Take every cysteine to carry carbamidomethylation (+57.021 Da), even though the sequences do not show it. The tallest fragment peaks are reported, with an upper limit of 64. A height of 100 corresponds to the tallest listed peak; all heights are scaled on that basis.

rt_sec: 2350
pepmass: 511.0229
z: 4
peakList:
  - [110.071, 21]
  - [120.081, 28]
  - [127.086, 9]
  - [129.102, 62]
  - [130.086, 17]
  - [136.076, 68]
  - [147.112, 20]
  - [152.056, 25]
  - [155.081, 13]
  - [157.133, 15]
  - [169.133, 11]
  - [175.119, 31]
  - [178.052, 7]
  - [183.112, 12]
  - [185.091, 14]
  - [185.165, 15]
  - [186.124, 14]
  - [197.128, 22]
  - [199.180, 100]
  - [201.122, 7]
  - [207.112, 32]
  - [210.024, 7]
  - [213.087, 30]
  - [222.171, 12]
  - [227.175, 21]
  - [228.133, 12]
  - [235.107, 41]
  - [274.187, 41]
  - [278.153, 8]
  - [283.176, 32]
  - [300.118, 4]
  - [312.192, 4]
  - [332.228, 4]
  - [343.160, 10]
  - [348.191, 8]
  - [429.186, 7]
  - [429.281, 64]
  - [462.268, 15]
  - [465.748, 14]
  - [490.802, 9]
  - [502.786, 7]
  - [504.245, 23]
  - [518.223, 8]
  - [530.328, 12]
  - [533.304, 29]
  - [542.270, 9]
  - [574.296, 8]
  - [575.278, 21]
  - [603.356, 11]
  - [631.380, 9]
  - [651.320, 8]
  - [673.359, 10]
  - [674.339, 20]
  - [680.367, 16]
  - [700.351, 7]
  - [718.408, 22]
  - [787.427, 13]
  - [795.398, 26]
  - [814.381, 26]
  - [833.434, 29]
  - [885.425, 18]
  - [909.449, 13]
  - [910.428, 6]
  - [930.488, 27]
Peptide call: LIAYGHLTGNAPDSTTPGKK
Confidence: 0.90
Mods: none; Elemental formula: C90H145N25O29; Calculated monoisotopic mass: 2040.0640 Da; Precursor error: -0.7 ppm; Backbone bonds with an ion: 9 of 19; Stretches of unproven order: A3-A11, G18-K19
Fragment assignments: 110.071 (immonium H), 129.102 (y1-H2O), 130.086 (y1-NH3), 136.076 (immonium Y), 147.112 (y1), 199.180 (a2), 227.175 (b2), 283.176 (int(PGK)), 300.118 (int(PDS)), 332.228 (y3), 348.191 (int(IAY)), 429.186 (int(AYGH)), 429.281 (y4), 465.748 (y9++), 530.328 (y5), 631.380 (y6), 718.408 (y7), 833.434 (y8), 930.488 (y9)

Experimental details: Species of origin: Homo sapiens. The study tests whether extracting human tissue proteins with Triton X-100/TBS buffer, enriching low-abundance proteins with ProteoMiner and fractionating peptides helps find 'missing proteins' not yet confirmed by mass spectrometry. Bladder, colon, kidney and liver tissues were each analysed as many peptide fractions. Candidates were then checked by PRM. Experimental condition: material: colon tissue; method: LC-MS/MS, Q Exactive HF. The proteins had been digested by trypsin. The data were collected using HCD fragmentation.